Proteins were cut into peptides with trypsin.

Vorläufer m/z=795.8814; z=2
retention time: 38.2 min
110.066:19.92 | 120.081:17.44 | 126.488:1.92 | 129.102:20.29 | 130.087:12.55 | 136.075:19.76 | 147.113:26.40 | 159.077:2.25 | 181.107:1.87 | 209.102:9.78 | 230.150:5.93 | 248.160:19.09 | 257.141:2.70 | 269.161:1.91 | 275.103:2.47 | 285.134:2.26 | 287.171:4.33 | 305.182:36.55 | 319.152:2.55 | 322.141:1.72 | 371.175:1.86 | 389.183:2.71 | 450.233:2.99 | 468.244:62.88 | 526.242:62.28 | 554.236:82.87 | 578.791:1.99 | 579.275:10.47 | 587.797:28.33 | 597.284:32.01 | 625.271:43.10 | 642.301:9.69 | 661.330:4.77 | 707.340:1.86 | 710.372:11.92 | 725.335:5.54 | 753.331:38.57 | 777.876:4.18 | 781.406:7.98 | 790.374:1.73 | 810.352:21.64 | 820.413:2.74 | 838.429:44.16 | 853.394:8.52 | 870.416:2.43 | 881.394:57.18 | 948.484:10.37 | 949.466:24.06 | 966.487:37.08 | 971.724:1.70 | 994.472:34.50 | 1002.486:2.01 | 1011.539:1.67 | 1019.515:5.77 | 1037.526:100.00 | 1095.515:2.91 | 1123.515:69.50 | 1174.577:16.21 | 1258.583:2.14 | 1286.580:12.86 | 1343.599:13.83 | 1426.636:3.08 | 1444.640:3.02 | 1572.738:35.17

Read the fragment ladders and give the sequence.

The neutral mass of the precursor (m/z 795.8814, 2+) is 1589.748 Da.

From a start of water plus a proton (19.018), the y ions read from the C-terminal end:
y1 147.113: +128.095 = K
y2 248.160: +101.047 = T
y3 305.182: +57.022 = G
y4 468.244: +163.062 = Y
y5 597.284: +129.040 = E
y6 710.372: +113.088 = L/I
y7 781.406: +71.034 = A
y8 838.429: +57.023 = G
y9 966.487: +128.058 = Q
y10 1037.526: +71.039 = A
y11 1174.577: +137.051 = H
How far from the last y ion to MH+? 416.18 = a gap (residues unknown)

Reading from the N-terminal end, the b series starts at a proton (1.007):
b(n) 554.236: +553.229 = a gap (residues unknown)
b(n) 625.271: +71.035 = A
b(n) 753.331: +128.060 = Q
b(n) 810.352: +57.021 = G
b(n) 881.394: +71.042 = A
b(n) 994.472: +113.078 = L/I
b(n) 1123.515: +129.043 = E
b(n) 1286.580: +163.065 = Y
b(n) 1343.599: +57.019 = G
b(n) 1444.640: +101.041 = T
From the final b ion to the whole peptide (MH+ minus water): 128.10 = K

Together the steps give [416.18 Da]HAQGALEYGTK, with each open stretch written as its mass. L stands for leucine or isoleucine, which have the same mass.

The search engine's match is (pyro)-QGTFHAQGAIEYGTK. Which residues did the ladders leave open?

(pyro)-QGTF accounts for the 416.18 gap (calc. 416.170).
Peptide mass: 1589.747 Da (calculated).

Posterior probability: 99%
Annotation:
1037.526	y10
554.236	b5
1123.515	b11
468.244	y4
526.242	a5
881.394	b9
838.429	y8
625.271	b6
753.331	b7
966.487	y9
305.182	y3
994.472	b10
597.284	y5
587.797	y11^2
147.113	y1
949.466	y9-NH3
810.352	b8
129.102	y1-H2O
136.075	imm. Y
248.160	y2
120.081	imm. F
1174.577	y11
1343.599	b13
1286.580	b12
130.087	y1-NH3
710.372	y6
579.275	y5-H2O
948.484	y9-H2O
209.102	internal HA
853.394	a9
781.406	y7
230.150	y2-H2O
1019.515	y10-H2O
725.335	a7
661.330	y12^2
287.171	y3-H2O
1426.636	b14-H2O
1444.640	b14
450.233	y4-H2O
1095.515	a11
820.413	y8-H2O
257.141	internal FH-CO
285.134	internal FH
159.077	internal GT
1258.583	a12
578.791	y11-H2O^2
181.107	internal HA-CO
322.141	internal YGT